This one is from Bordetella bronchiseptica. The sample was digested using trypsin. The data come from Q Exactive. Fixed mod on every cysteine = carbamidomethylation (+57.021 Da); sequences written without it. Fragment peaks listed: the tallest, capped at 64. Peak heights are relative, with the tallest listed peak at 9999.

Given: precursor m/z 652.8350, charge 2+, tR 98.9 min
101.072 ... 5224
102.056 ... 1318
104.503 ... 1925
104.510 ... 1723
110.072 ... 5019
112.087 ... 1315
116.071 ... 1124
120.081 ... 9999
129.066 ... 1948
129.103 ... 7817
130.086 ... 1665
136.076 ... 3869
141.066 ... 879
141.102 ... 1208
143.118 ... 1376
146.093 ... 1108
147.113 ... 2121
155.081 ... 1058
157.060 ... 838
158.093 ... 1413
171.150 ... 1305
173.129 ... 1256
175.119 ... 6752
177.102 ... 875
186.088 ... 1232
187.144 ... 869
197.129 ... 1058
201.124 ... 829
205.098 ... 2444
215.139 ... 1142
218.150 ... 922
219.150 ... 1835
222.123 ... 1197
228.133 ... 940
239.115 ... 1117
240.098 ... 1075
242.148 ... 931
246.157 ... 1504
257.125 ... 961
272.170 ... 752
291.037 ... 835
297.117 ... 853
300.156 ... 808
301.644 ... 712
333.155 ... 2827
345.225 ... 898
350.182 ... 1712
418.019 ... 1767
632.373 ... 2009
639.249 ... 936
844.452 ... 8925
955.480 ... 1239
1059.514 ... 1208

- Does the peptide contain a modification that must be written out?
  No modification to report.

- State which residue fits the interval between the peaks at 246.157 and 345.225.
  Delta = 99.068; match: valine (V) (residue mass 99.068).

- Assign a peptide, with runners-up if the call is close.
  FGQQPDSSLVAR (prob. 99%)

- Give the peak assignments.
  y1 = 175.119; y2 = 246.157; y3 = 345.225; y6 = 632.373; y8 = 844.452; b2 = 205.098; b3 = 333.155; b10 = 1059.514; y1-17 = 158.093; y9-17 = 955.480; a2 = 177.102; Q immonium = 101.072; R-17 immonium = 112.087; F immonium = 120.081